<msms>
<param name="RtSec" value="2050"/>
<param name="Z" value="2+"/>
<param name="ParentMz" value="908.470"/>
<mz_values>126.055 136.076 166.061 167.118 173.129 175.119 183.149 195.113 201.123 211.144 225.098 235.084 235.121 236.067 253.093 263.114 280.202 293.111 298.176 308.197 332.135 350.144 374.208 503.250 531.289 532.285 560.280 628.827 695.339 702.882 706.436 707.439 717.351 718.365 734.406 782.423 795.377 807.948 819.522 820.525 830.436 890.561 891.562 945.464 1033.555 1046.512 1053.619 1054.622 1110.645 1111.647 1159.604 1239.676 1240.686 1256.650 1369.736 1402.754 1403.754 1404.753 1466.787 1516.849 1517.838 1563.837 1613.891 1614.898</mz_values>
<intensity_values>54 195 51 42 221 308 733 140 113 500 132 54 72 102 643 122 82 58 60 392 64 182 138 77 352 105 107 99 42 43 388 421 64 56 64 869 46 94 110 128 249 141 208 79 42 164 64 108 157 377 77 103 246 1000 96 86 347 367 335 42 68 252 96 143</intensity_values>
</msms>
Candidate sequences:
1. DHPPIPITDLADNIER, probability 0.99
Molecular formula: C79H126N22O27; Explained intensity: 57%; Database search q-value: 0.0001; From protein: Receptor-type tyrosine-protein phosphatase F (PTPRF, P10586); Location: 1328-1343; Neutral mass: 1814.925 Da; Stretches of unproven order: D1-H2, A11-D12, N13-E15
Annotated peaks:
ion	m/z
PP-CO internal	167.118
y1	175.119
PI-CO internal	183.149
PP internal	195.113
PI internal	211.144
a2	225.098
b2-H2O	235.084
HP internal	235.121
b2	253.093
PPI internal	308.197
b3-H2O	332.135
b3	350.144
y4	531.289
a5	532.285
b5	560.280
y11 2+	628.827
y6	717.351
y14 2+	782.423
y7	830.436
y8	945.464
y9	1046.512
y10	1159.604
y11	1256.650
y12	1369.736
y13	1466.787
y14	1563.837

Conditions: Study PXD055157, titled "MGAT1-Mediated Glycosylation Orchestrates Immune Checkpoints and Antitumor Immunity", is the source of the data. Sampled organism(s): Homo sapiens. The sample: strain: MDA-MB-468; material: cell lysate; extract: anti-Flag immunopurification, on-bead digest. The proteins were cleaved with trypsin. Measured on Q Exactive Plus (HCD).